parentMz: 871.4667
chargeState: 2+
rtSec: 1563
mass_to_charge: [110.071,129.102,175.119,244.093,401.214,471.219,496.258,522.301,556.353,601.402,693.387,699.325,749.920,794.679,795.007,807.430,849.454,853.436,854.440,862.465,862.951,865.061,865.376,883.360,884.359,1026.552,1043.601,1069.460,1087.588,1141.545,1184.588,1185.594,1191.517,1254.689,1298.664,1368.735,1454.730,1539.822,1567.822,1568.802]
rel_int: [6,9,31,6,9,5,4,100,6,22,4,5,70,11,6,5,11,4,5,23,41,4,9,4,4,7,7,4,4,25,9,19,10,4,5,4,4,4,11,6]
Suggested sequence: AGDLNIDGNRDVTLIR (prob. 99%)
Monoisotopic mass: 1740.9119 Da; From protein: Polysaccharide export protein (Amuc_2077, B2UPB5); Location: 176-191; Precursor neutral mass: 1740.919 Da
Explained peaks:
175.119: y1
244.093: b3
471.219: b5
522.301: y9++
601.402: y5
693.387: y12++
699.325: b7
749.920: y13++
807.430: y14++
862.465: prec-H2O++
862.951: prec-NH3++
1026.552: y9-NH3
1043.601: y9
1141.545: b11
1254.689: y11-NH3
1368.735: y12-NH3
1454.730: b14
1567.822: b15

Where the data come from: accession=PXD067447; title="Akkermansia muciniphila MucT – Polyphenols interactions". The biological material was derived from Akkermansia muciniphila ATCC BAA-835. The sample: strain: MucT (ATCC BAA-835); material: cells; medium: basal medium; treatment: vehicle control; time: 21 h. Enzyme: trypsin. Data were collected with HCD fragmentation on Orbitrap Exploris 480.